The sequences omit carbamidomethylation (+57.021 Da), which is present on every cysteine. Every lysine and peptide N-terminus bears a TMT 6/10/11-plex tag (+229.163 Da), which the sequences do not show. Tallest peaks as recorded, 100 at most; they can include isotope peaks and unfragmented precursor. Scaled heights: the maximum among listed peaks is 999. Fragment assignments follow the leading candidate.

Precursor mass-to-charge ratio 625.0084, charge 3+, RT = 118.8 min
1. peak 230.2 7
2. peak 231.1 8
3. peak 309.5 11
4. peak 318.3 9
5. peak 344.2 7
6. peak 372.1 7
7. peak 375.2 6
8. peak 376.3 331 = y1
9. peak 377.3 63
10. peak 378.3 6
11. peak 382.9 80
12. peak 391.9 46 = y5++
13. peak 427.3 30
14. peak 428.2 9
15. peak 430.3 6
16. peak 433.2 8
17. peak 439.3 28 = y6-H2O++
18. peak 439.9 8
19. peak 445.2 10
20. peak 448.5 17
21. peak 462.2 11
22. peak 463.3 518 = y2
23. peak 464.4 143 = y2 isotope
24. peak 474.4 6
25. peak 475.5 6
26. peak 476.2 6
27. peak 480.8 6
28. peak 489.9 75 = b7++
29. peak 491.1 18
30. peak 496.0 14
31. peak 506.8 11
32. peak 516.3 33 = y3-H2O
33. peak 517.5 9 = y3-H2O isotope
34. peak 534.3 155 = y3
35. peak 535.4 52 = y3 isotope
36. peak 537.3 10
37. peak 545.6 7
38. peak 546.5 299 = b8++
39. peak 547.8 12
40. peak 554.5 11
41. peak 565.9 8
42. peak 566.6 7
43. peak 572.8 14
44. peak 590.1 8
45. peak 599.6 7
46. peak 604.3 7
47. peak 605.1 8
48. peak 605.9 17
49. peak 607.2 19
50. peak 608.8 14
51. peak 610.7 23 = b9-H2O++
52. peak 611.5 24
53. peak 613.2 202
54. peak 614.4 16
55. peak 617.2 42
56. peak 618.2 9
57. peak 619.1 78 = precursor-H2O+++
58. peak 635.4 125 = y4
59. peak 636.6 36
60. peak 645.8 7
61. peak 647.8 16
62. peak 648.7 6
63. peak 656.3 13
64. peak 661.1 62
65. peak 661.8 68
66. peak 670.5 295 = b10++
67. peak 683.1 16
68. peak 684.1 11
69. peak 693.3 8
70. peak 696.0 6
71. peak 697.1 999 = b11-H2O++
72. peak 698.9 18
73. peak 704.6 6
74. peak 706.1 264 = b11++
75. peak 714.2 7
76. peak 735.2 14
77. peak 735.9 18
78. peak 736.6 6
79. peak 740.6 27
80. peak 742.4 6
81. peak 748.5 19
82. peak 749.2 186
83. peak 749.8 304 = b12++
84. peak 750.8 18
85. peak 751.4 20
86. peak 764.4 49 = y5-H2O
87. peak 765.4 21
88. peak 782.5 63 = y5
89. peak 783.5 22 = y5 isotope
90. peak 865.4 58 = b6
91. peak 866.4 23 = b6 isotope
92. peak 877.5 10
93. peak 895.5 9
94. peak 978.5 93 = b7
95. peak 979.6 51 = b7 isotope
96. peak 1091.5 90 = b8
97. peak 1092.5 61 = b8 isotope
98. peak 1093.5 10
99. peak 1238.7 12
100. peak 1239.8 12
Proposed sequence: FNSDGDILFTASK, probability 0.99
Mods: only the fixed ones; Precursor mass error: -0.1 ppm; Matched intensity: 74%; Bonds covered: 7 of 12; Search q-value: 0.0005; Species: Paratrimastix pyriformis; Order not fixed by the main ion series: F1-D6

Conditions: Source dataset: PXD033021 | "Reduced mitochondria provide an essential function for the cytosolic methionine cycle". Derived from Paratrimastix pyriformis. Recorded for this sample: material: cells; tmt channels: differential centrifugation subcellular fractions (LOPIT). The proteins were cleaved with trypsin. Precursors were fragmented using CID; instrument: Orbitrap Fusion. The fragment scans are low resolution (about ±0.5 m/z).